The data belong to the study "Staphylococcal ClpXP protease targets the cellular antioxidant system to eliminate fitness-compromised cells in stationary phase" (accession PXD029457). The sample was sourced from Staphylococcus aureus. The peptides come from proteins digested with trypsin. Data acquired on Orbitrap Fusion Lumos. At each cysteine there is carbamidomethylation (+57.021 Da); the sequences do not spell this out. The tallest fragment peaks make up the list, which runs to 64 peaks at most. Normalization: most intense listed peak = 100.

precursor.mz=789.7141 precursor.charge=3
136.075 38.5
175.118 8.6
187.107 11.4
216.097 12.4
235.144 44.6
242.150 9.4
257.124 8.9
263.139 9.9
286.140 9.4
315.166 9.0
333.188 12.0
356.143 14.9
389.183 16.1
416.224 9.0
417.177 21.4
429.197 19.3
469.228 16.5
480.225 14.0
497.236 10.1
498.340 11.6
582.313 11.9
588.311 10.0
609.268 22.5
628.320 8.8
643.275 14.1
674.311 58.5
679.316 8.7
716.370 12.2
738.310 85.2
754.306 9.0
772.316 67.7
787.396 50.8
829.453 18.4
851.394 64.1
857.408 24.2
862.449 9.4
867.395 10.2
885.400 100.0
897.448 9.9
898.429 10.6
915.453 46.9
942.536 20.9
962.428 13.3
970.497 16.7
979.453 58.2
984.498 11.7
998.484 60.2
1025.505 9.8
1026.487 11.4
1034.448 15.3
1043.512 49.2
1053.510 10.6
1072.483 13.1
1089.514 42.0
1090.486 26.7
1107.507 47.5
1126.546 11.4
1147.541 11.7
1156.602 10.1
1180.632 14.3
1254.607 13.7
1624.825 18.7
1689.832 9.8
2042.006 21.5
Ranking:
1. VYPN(deam)GFPEELIQQIEEM(ox)TGR 95%
Mods: deamidation on N4 and oxidation on M17; Chemical formula: C104H159N25O36S; Calculated mass: 2366.1100 Da; Intensity explained: 54%; Bonds covered: 12 of 19; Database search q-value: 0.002; Neutral mass: 2366.120 Da
Marked peaks:
738.310  y6
851.394  y7
674.311  y6-CH4SO
979.453  y8
787.396  y7-CH4SO
1043.512  y9-CH4SO
1107.507  y9
915.453  y8-CH4SO
235.144  a2
136.075  immonium Y
1090.486  y9-NH3
609.268  y5
417.177  internal PN(deam)GF
1624.825  y14-CH4SO
469.228  internal PEEL
1034.448  b9
356.143  internal PEE
643.275  internal PN(deam)GFPE
480.225  y4
962.428  y8-NH3
333.188  y3
582.313  internal PEELI
1147.541  b10
1156.602  y10-CH4SO
263.139  b2
416.224  y4-CH4SO
679.316  b6
175.118  y1